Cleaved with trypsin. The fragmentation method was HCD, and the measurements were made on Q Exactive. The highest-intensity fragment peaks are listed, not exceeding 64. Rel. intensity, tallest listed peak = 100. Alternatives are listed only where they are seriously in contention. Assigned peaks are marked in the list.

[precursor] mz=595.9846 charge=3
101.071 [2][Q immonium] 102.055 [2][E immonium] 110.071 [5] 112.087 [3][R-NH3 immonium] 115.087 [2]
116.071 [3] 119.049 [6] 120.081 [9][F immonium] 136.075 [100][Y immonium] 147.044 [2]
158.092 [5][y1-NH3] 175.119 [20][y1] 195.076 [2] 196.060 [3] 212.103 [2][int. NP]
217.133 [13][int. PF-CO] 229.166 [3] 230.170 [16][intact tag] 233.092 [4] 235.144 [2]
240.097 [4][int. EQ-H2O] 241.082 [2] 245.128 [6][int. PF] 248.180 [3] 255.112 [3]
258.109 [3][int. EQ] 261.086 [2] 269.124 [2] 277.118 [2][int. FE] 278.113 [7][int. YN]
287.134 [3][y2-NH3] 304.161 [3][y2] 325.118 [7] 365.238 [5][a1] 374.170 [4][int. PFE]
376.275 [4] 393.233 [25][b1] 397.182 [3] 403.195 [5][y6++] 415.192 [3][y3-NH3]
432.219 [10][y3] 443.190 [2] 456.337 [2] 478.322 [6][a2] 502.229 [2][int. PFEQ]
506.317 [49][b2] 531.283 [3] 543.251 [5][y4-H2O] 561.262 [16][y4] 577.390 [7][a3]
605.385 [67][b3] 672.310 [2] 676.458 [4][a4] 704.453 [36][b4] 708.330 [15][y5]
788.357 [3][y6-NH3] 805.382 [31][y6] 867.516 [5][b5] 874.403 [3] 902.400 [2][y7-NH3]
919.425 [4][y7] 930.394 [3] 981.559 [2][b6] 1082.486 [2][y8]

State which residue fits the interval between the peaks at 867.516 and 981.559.
The interval measures 114.043 and matches asparagine (N), residue mass 114.043.

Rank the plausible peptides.
(tmt)-YLVVYNPFEQER
Assignment confidence: firm, 99%

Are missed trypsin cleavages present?
None present.

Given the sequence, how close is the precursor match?
Calc. m/z 595.9840, error +1.1 ppm.

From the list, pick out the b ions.
b1, b2, b3, b4, b5 and b6.

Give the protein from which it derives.
Alpha-mannosidase 2 (Man2a1, P27046), residues 649 to 660.